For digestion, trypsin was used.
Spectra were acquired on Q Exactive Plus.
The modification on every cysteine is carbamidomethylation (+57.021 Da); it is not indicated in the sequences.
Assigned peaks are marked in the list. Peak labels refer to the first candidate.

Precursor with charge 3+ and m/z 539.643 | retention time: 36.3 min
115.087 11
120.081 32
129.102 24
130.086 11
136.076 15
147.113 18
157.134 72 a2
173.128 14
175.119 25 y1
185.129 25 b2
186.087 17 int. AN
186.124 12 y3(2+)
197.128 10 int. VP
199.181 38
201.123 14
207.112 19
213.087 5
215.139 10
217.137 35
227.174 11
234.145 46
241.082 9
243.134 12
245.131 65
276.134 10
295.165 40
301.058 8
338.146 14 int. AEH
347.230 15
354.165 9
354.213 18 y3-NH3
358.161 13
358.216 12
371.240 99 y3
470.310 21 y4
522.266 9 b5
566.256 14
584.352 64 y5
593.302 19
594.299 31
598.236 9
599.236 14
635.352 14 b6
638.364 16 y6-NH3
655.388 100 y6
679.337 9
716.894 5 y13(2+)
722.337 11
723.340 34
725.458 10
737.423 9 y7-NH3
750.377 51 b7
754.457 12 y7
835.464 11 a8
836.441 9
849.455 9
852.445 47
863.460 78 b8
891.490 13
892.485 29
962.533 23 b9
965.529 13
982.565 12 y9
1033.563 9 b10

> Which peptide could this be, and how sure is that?
ALAEHIDLVANVPVR, 99%

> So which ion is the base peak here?
At m/z 655.388 the ion is y6, which denotes the last 6 residues (ANVPVR), charge 1+.

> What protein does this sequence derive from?
Uncharacterized protein (NEZAVI_LOCUS11714, A0A9P0HJH1), residues 330 to 344.